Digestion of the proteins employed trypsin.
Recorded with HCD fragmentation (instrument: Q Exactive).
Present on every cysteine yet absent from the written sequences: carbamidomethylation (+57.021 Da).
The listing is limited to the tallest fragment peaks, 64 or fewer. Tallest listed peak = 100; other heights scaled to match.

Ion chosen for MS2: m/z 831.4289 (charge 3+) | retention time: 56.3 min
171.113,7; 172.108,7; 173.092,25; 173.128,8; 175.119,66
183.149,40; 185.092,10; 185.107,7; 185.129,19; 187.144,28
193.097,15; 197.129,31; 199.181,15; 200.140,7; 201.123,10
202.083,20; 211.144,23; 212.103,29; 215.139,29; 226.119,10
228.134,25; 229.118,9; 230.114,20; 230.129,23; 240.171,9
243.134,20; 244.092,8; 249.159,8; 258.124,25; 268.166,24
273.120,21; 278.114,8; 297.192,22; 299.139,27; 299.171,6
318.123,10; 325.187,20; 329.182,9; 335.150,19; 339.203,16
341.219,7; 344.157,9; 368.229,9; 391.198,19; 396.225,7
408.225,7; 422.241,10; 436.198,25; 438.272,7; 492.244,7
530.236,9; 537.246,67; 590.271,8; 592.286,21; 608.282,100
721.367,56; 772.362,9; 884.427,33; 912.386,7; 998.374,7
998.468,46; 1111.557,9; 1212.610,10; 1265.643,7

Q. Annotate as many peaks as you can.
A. 175.119 (y_1); 335.150 (y_2); 436.198 (y_3); 537.246 (y_4); 608.282 (y_5); 721.367 (y_6); 884.427 (y_7); 998.468 (y_8); 1111.557 (y_9); 1212.610 (y_10); 258.124 (b_2); 530.236 (b_5); 772.362 (b_7); 318.123 (y_2-NH3); 590.271 (y_5-H2O); 230.129 (a_2); 171.113 (internal-LG); 173.092 (internal-AT); 185.129 (internal-AL); 187.144 (internal-TL-CO); 197.129 (internal-TL-H2O); 200.140 (internal-LN-CO); 202.083 (internal-SN); 212.103 (internal-GPG); 215.139 (internal-TL); 228.134 (internal-LN); 243.134 (internal-LE); 268.166 (internal-LGP); 273.120 (internal-ASN); 278.114 (internal-NY); 299.171 (internal-NAL); 325.187 (internal-LGPG); 329.182 (internal-TLN); 339.203 (internal-PGLA); 344.157 (internal-ASNA); 391.198 (internal-LNY); 492.244 (internal-TLNY)

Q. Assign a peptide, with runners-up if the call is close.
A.
1) WASNALELGPGLATLNYLATTCR, 0.99

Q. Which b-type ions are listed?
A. b2, b5 and b7.